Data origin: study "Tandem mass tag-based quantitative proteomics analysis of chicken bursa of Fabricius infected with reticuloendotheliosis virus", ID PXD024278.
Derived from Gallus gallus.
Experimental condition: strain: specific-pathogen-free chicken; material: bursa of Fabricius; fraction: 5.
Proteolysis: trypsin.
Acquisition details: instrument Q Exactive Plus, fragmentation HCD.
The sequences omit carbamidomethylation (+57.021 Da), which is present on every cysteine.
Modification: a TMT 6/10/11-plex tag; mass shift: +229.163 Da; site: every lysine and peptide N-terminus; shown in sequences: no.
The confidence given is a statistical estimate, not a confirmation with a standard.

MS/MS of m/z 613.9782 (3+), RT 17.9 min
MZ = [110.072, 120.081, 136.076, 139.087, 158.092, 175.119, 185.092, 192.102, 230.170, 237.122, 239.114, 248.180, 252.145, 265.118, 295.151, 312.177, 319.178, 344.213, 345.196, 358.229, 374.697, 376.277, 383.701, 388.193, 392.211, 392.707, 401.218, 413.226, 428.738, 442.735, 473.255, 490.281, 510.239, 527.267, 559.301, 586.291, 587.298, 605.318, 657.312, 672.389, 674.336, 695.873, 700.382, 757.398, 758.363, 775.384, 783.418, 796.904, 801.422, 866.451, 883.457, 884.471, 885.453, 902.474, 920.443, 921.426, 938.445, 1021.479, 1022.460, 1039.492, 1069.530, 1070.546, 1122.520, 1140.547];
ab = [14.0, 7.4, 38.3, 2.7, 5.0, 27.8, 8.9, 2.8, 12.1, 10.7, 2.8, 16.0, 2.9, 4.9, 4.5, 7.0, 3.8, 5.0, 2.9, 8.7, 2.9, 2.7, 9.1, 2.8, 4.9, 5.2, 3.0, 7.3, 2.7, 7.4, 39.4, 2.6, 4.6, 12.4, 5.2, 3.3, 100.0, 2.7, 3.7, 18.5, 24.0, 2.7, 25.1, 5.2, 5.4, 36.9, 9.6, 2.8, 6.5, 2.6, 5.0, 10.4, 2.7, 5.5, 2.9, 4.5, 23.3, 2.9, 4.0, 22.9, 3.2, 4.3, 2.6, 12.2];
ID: GADNLTTYTFNTHR
Confidence: confident, 99%
Modified residues: only the fixed ones
Calculated monoisotopic mass: 1838.9114 Da
Error: +0.7 ppm
Intensity explained: 82%
Protein: Centromere protein V (CENPV, A0A8V1AF07)
Location: 131-144
Organism: Gallus gallus
Peak assignments: {"Imm-H": 110.072, "Imm-F": 120.081, "Imm-Y": 136.076, "y1-NH3": 158.092, "y1": 175.119, "tag ion": 230.170, "internal TY-CO": 237.122, "internal TH": 239.114, "internal TY": 265.118, "y2-NH3": 295.151, "y2": 312.177, "b2": 358.229, "y6²⁺": 388.193, "y3": 413.226, "b3": 473.255, "y4-NH3": 510.239, "y4": 527.267, "a4": 559.301, "b4": 587.298, "y5-NH3": 657.312, "a5": 672.389, "y5": 674.336, "b5": 700.382, "y6-NH3": 758.363, "y6": 775.384, "b6-H2O": 783.418, "b6": 801.422, "b7-H2O": 884.471, "b7-NH3": 885.453, "b7": 902.474, "y7-H2O": 920.443, "y7-NH3": 921.426, "y7": 938.445, "y8-H2O": 1021.479, "y8-NH3": 1022.460, "y8": 1039.492, "y9-H2O": 1122.520, "y9": 1140.547}